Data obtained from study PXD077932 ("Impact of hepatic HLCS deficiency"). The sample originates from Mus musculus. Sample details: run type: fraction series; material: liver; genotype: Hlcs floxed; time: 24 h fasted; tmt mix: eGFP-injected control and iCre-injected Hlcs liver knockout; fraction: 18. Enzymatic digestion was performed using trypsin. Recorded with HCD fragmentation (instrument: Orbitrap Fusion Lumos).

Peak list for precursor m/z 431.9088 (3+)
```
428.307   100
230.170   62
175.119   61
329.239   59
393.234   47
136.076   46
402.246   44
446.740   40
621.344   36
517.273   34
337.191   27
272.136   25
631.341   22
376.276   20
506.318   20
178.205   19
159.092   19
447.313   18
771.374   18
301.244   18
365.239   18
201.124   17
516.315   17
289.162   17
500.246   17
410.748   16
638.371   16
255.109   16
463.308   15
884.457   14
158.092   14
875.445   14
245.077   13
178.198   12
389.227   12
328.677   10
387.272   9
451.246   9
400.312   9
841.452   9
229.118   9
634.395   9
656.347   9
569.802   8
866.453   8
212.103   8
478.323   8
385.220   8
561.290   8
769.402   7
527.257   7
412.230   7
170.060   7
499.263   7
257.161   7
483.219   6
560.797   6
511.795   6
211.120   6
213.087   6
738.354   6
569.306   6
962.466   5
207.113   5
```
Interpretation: (tmt)-YLDRDLNR - 0.99
Molecular formula: C53[13C]4H93N16[15N]O17
Calculated monoisotopic mass: 1292.7040 Da
Precursor error: +0.4 ppm
Matched intensity: 54%
Bonds covered: 7 of 7
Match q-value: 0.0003
Protein match: N-acyl-aromatic-L-amino acid amidohydrolase (carboxylate-forming) (Acy3, Q91XE4)
Protein positions: 64-71
Species: Mus musculus
Measured neutral mass: 1292.705 Da
Order not fixed by the main ion series: none
Annotation: 136.076 imm(Y), 158.092 y1-NH3, 175.119 y1, 201.124 int. LD-CO, 229.118 int. LD, 230.170 tag ion, 272.136 y2-NH3, 289.162 y2, 328.677 y5-NH3(2+), 337.191 y5(2+), 365.239 a1, 385.220 y3-NH3, 389.227 b4(2+), 393.234 b1, 402.246 y3, 446.740 b5(2+), 451.246 y7(2+), 478.323 a2, 499.263 y4-H2O, 500.246 y4-NH3, 506.318 b2, 517.273 y4, 621.344 b3, 656.347 y5-NH3, 771.374 y6-NH3, 875.445 b5-NH3, 884.457 y7-NH3